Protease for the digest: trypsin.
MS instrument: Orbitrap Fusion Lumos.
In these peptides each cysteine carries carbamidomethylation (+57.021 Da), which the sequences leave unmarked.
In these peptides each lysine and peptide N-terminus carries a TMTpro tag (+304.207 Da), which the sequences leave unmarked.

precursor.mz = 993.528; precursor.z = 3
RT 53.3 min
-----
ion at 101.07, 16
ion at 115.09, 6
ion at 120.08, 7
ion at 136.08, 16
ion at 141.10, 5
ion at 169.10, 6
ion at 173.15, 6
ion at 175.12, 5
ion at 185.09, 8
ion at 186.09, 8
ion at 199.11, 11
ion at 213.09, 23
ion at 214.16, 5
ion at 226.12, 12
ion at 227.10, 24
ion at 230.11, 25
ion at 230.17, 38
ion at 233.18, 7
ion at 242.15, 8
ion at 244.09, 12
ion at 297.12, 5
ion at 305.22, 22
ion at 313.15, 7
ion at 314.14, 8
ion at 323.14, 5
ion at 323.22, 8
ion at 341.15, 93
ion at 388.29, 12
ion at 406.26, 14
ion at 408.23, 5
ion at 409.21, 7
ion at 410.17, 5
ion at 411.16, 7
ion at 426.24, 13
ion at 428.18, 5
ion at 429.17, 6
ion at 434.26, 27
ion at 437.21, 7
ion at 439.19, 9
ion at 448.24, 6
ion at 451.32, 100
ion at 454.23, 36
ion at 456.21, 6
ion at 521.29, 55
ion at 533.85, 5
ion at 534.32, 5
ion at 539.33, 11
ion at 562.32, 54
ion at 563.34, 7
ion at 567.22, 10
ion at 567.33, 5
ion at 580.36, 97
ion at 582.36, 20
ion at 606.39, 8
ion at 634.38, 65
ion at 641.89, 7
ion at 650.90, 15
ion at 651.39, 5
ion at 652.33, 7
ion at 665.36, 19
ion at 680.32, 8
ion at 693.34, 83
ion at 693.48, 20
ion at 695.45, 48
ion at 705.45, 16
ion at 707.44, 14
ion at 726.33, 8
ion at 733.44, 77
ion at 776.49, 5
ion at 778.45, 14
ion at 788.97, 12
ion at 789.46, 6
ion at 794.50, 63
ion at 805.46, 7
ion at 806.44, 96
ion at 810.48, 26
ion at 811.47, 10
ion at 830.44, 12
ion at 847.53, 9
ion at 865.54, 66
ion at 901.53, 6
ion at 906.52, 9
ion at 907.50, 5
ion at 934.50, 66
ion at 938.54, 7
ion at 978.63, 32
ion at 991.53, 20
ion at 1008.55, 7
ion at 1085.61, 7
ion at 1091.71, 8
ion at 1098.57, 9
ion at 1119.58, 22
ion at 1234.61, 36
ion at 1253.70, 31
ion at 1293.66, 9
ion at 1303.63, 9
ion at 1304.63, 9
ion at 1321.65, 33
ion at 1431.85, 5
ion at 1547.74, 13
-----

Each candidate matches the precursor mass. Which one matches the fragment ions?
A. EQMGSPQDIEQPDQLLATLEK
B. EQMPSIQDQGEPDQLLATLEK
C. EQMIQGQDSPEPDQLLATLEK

(C)
Matched fragment ions of the b and y series: 10 for A, 10 for B and 16 for C.

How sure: 99%
Fragment ions:
101.07	imm(Q)
185.09	SP internal
186.09	QG internal
199.11	PE-CO internal
213.09	PD internal
214.16	IQ-CO internal
227.10	PE internal
242.15	IQ internal
244.09	QD internal
305.22	intact tag
314.14	SPE internal
341.15	PDQ internal
406.26	a1
428.18	QDSP internal
434.26	b1
439.19	PEPD internal
451.32	y1
454.23	PDQL internal
534.32	a2
562.32	b2
563.34	y2-NH3
580.36	y2
665.36	a3
776.49	y4-H2O
778.45	a4
794.50	y4
806.44	b4
847.53	y5-H2O
865.54	y5
934.50	b5
978.63	y6
991.53	b6
1091.71	y7
1119.58	b7
1234.61	b8
1303.63	b9-H2O
1304.63	b9-NH3
1321.65	b9
1431.85	y10
1547.74	b11